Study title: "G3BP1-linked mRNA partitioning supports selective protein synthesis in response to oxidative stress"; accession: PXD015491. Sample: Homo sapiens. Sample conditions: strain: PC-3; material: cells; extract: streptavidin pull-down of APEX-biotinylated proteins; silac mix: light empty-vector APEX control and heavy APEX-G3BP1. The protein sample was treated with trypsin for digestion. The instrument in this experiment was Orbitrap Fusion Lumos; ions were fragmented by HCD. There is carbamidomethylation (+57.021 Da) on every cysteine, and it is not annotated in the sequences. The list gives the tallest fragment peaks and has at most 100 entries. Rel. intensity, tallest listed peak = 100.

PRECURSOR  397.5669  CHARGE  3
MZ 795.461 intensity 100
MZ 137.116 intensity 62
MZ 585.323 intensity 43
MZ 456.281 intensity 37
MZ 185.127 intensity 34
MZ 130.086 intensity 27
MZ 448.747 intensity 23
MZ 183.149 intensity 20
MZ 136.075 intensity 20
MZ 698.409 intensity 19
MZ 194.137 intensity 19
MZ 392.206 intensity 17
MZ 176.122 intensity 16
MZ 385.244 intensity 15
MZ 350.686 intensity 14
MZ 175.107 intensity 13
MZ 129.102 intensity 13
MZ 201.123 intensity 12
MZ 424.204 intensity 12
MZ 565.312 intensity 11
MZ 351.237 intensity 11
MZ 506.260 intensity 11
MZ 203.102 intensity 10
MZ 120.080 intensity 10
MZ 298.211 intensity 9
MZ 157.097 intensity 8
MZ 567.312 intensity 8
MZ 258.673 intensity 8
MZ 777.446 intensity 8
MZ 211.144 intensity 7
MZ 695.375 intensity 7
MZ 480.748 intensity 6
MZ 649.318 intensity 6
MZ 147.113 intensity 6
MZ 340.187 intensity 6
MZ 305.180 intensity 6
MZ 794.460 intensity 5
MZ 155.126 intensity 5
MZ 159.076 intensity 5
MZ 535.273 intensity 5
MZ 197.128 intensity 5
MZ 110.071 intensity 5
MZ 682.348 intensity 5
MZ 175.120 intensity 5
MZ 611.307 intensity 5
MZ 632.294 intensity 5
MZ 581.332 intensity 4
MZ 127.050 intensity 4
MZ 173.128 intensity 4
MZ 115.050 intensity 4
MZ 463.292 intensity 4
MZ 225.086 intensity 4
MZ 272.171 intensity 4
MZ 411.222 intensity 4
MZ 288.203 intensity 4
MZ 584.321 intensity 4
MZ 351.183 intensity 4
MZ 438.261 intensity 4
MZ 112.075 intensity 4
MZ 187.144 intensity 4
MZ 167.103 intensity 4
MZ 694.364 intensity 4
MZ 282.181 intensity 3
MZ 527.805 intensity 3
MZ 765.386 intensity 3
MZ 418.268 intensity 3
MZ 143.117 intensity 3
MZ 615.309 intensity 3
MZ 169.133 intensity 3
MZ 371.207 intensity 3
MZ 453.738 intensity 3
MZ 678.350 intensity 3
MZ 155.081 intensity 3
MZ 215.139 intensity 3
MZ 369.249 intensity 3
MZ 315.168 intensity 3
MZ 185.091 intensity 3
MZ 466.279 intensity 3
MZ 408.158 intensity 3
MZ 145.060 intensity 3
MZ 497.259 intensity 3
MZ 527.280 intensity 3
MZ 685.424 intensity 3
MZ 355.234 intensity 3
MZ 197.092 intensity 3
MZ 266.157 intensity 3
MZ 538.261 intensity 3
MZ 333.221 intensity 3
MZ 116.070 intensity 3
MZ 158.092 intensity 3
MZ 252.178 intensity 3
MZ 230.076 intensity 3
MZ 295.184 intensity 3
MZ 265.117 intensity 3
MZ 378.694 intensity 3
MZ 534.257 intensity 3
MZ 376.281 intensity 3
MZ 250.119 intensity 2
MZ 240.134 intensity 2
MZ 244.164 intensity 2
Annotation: 175.107 is a(2), 185.091 is b(2)-H2O, 185.127 is y(1), 203.102 is b(2), 295.184 is TGK(+8) internal, 298.211 is y(2), 340.187 is PIE internal, 385.244 is y(3), 411.222 is PIEA internal, 456.281 is y(4), 567.312 is y(5)-H2O, 585.323 is y(5), 698.409 is y(6), 777.446 is y(7)-H2O, 795.461 is y(7)
Best candidate: TTGK(+8)PIEASIR(+10) (0.99)
PTMs: a heavy SILAC label on K4 and a heavy SILAC label on R11
Molecular formula: C38[13C]12H89N9[15N]6O17
Theoretical neutral mass: 1189.6786 Da
Mass error: +0.3 ppm
Matched intensity: 36%
Backbone bonds with an ion: 8 of 10
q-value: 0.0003
Protein: Annexin A6 (ANXA6, P08133)
Position in protein: 221-231
Species: Homo sapiens
Precursor neutral mass: 1189.679 Da
Order not fixed by the main ion series: G3-K4